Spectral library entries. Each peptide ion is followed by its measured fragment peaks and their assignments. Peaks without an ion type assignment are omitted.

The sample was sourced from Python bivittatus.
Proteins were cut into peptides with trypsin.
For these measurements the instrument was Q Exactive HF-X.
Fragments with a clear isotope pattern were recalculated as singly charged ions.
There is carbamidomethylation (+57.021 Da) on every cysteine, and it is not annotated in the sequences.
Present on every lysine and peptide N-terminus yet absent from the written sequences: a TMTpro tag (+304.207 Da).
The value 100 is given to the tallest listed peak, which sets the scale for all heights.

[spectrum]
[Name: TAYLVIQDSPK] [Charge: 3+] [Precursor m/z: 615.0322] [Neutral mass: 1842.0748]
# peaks
(136.0759,7) [imm Y]
(185.1651,4) [int. LV-28]
(213.1600,2) [int. LV]
(242.1502,7) [int. IQ]
(244.0931,5) [int. QD]
(305.2148,7) [whole tag]
(313.1146,4) [int. QDS-18]
(318.2068,1) [y3^2]
(331.1251,3) [int. QDS]
(357.1774,3) [int. IQD]
(406.2627,7) [b1]
(449.3093,2) [a2]
(451.3207,25) [y1]
(459.2889,1) [b2-18]
(477.3000,16) [b2]
(548.3736,88) [y2]
(612.3687,7) [a3]
(617.3950,3) [y3-18]
(635.4061,20) [y3]
(640.3636,67) [b3]
(725.4530,8) [a4]
(732.4227,3) [y4-18]
(750.4340,21) [y4]
(753.4479,100) [b4]
(824.5220,5) [a5]
(852.5165,59) [b5]
(860.4810,9) [y5-18]
(861.4652,8) [y5-17]
(878.4916,6) [y5]
(965.6010,7) [b6]
(991.5755,2) [y6]
Confidence: near certain, 99%

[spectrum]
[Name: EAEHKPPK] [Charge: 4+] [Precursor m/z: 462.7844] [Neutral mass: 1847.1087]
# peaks
(110.0717,100) [imm H]
(249.0984,1) [int. EH-18]
(267.1093,2) [int. EH]
(305.2144,63) [whole tag]
(406.2617,2) [a1]
(434.2563,17) [b1]
(451.3201,41) [y1]
(477.2987,2) [a2]
(505.2945,18) [b2]
(530.3621,2) [y2-18]
(542.3732,2) [int. HK-28]
(548.3729,95) [y2]
(570.3687,1) [int. HK]
(606.3425,11) [a3]
(627.4140,1) [y3-18]
(634.3370,74) [b3]
(645.4257,62) [y3]
(743.4005,10) [a4]
(753.3853,3) [b4-18]
(771.3954,27) [b4]
(1077.7275,6) [y4]
(1175.7017,17) [a5]
(1203.6982,21) [b5]
Confidence: near certain, 99%

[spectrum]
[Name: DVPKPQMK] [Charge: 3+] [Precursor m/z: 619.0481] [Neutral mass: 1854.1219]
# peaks
(305.2143,19) [whole tag]
(420.2415,19) [b1]
(434.2935,1) [y1-17]
(451.3198,100) [y1]
(491.3134,3) [a2]
(519.3096,14) [b2]
(582.3599,5) [y2]
(629.4302,2) [int. VPK]
(710.4182,1) [y3]
(807.4717,29) [y4]
(1020.6707,3) [a4]
(1048.6643,8) [b4]
(1273.7769,4) [b6]
(1336.8253,12) [y6]
(1435.8942,7) [y7]
Confidence: near certain, 99%

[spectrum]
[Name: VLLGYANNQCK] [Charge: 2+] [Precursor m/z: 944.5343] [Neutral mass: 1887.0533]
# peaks
(136.0758,4) [imm Y]
(305.2143,27) [whole tag]
(376.2878,21) [a1]
(404.2829,62) [b1]
(451.3198,23) [y1]
(489.3718,2) [a2]
(517.3669,42) [b2]
(602.4560,3) [a3]
(611.3505,19) [y2]
(630.4508,31) [b3]
(687.4724,16) [b4]
(721.3967,2) [y3-18]
(722.3809,3) [y3-17]
(739.4082,9) [y3]
(822.5404,8) [a5]
(836.4247,2) [y4-17]
(850.5356,16) [b5]
(853.4523,15) [y4]
(921.5747,10) [b6]
(935.5283,2) [p-18^2]
(950.4677,2) [y5-17]
(967.4952,18) [y5]
(1007.6255,1) [a7]
(1021.5057,1) [y6-17]
(1035.6150,8) [b7]
(1038.5332,19) [y6]
(1149.6570,8) [b8]
(1184.5641,1) [y7-17]
(1201.5944,9) [y7]
(1241.5938,6) [y8-17]
(1258.6165,30) [y8]
(1277.7152,7) [b9]
(1354.6749,3) [y9-17]
(1371.7010,16) [y9]
(1409.7509,2) [a10]
(1437.7416,3) [b10]
(1467.7560,6) [y10-17]
(1484.7841,21) [y10]
(1888.0636,100) [p]
Confidence: near certain, 99%

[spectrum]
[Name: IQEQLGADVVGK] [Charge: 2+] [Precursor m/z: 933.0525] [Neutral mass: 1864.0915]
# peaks
(305.2144,41) [whole tag]
(390.3037,43) [a1]
(418.2986,100) [b1]
(451.3201,26) [y1]
(508.3418,67) [y2]
(518.3629,3) [a2]
(523.3201,4) [y8-17^2]
(546.3588,28) [b2]
(607.4102,31) [y3]
(647.4051,5) [a3]
(675.3998,27) [b3]
(706.4786,30) [y4]
(775.4641,8) [a4]
(803.4586,45) [b4]
(821.5057,17) [y5]
(892.5429,8) [y6]
(916.5432,31) [b5]
(949.5641,18) [y7]
(950.5673,20) [y7 M+1]
(973.5634,7) [b6]
(974.5665,9) [b6 M+1]
(1044.5999,12) [b7]
(1062.6475,18) [y8]
(1142.6034,4) [b8-17]
(1159.6285,40) [b8]
(1173.6827,6) [y9-17]
(1190.7058,7) [y9]
(1319.7521,6) [y10]
(1430.7900,9) [y11-17]
Confidence: near certain, 99%

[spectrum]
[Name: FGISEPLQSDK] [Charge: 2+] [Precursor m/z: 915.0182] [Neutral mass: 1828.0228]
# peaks
(305.2142,15) [whole tag]
(339.2026,3) [int. PLQ]
(424.2878,9) [a1]
(451.3196,37) [y1]
(452.2828,22) [b1]
(509.3044,18) [b2]
(541.2620,3) [int. PLQSD]
(566.3468,8) [y2]
(594.3936,12) [a3]
(622.3885,22) [b3]
(653.3789,21) [y3]
(681.4265,1) [a4]
(691.4087,2) [b4-18]
(709.4205,15) [b4]
(763.4249,2) [y4-18]
(764.4104,4) [y4-17]
(781.4380,11) [y4]
(810.4683,9) [a5]
(820.4532,9) [b5-18]
(838.4632,36) [b5]
(894.5227,3) [y5]
(935.5131,4) [b6]
(973.5648,2) [y6-18]
(974.5477,2) [y6-17]
(991.5745,49) [y6]
(1020.6047,2) [a7]
(1048.5994,8) [b7]
(1102.6044,3) [y7-18]
(1120.6168,5) [y7]
(1176.6595,8) [b8]
(1189.6420,1) [y8-18]
(1190.6260,1) [y8-17]
(1207.6489,14) [y8]
(1263.6875,2) [b9]
(1320.7340,2) [y9]
(1360.7078,2) [b10-18]
(1377.7542,7) [y10]
(1378.7181,12) [b10]
(1829.0300,100) [p]
Confidence: near certain, 99%